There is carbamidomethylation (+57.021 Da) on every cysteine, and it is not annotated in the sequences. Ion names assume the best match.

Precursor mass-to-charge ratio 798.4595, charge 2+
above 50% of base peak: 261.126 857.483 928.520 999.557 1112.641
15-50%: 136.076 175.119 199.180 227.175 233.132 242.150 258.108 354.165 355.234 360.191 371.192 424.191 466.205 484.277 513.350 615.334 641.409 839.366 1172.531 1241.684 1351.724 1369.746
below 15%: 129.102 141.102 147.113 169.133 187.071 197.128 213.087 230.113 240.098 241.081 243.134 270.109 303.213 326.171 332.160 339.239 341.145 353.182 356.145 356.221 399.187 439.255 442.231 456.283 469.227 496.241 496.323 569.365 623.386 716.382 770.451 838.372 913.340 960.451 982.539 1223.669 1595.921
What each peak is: 175.12 is y1, 303.21 is y2, 513.35 is y4, 641.41 is y5, 770.45 is y6, 857.48 is y7, 928.52 is y8, 999.56 is y9, 1112.64 is y10, 1241.68 is y11, 1369.75 is y12, 227.18 is b2, 355.23 is b3, 484.28 is b4, 496.32 is y4-NH3, 982.54 is y9-NH3, 1223.67 is y11-H2O, 1351.72 is y12-H2O, 199.18 is a2, 456.28 is a4, 230.11 is internal-AAS, 240.10 is internal-QE-H2O, 242.15 is internal-LQ, 243.13 is internal-EL, 258.11 is internal-QE, 339.24 is internal-PLK, 353.18 is internal-LQE-H2O, 371.19 is internal-LQE, 442.23 is internal-QELA
Peptide: LLQELAASEQPLKR - secure
Precursor error: +0.1 ppm
Share of listed intensity explained: 60%
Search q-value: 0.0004
Measured neutral mass: 1594.904 Da
Stretches of unproven order: P11-L12

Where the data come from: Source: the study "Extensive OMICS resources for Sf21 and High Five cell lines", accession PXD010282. Organisms in this study: Spodoptera frugiperda and Trichoplusia ni. Experimental condition: strain: Sf21; material: cells; extract: tryptic peptides, high pH reversed-phase prefractionated; method: MaxQuant Andromeda peak list, HCD FTMS. Proteins were digested with trypsin. Note that fragments of known charge are reported as if singly charged.